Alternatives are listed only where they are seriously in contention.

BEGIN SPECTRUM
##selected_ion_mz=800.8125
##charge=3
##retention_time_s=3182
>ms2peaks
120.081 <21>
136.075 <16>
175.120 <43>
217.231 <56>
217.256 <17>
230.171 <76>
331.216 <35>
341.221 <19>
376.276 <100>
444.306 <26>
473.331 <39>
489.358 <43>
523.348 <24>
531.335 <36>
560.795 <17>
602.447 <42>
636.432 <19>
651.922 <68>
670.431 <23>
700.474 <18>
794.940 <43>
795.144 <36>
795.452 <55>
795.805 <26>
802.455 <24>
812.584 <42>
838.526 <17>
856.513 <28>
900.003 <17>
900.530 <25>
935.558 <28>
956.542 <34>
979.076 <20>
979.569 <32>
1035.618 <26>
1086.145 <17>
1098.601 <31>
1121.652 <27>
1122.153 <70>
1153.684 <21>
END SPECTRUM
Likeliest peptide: no reliable match
Neutral mass: 2399.416 Da

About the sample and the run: Sample organism: Rattus norvegicus. Sample conditions: material: adenohypophysis; multiplexed conditions: negative control and GnRH (gonadorelin) treated. Digested with trypsin. Mass spectrometer: Q Exactive HF. Fragmentation method: HCD.